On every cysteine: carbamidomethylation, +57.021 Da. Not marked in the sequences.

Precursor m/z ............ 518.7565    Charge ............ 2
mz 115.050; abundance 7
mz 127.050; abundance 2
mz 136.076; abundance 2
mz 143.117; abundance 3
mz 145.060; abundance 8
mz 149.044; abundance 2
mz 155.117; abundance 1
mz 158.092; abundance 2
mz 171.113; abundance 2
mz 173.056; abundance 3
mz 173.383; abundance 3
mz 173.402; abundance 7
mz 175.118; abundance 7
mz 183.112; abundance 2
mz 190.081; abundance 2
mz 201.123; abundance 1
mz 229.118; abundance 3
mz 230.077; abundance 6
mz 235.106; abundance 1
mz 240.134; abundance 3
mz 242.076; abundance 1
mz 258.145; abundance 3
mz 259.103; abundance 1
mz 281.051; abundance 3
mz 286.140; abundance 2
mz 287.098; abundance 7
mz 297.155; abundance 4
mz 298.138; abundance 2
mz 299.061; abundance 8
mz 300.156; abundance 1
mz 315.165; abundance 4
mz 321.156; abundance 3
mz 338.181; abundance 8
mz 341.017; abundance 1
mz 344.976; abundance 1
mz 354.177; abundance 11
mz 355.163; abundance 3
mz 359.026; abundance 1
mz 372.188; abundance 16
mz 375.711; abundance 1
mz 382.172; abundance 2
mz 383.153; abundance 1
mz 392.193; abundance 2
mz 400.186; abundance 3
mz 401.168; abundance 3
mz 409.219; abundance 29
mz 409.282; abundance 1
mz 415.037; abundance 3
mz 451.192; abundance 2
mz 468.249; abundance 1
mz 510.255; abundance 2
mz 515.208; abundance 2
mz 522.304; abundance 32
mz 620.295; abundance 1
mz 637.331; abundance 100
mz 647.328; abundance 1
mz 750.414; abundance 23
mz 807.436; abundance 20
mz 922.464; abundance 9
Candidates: {"GGN(+0.98)GIDIAYR": "99%"}
Modified residues: deamidation on N3
Monoisotopic mass: 1035.4985 Da
Precursor mass error: -0.1 ppm
Intensity explained: 80%
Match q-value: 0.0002
Protein's organism: Ferrimicrobium acidiphilum
Precursor neutral mass: 1035.498 Da
Order not fixed by the main ion series: none
Matched peaks:
ion	m/z
b_2	115.050
imm(Y)	136.076
int(GI-28)	143.117
int(GN(+0.98)-28)	145.060
y_1-17	158.092
int(GI)	171.113
int(GN(+0.98))	173.056
y_1	175.118
int(ID-28)	201.123
int(ID)	229.118
b_3	230.077
int(AY)	235.106
a_4	259.103
int(N(+0.98)GI)	286.140
b_4	287.098
int(DIA)	300.156
y_2-17	321.156
y_2	338.181
a_5	372.188
y_6^2	375.711
b_5-18	382.172
b_5-17	383.153
y_3-17	392.193
b_5	400.186
int(N(+0.98)GID)	401.168
y_3	409.219
b_6	515.208
y_4	522.304
y_5	637.331
y_6	750.414
y_7	807.436
y_8	922.464

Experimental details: The analysed material came from Ferrimicrobium acidiphilum DSM 19497. Sample conditions: run type: fraction series; strain: DSM 19497; material: cells; fraction: basic reverse phase fraction 04. The protease here was trypsin. The mass spectrometer used was Orbitrap Fusion, with HCD as the fragmentation method.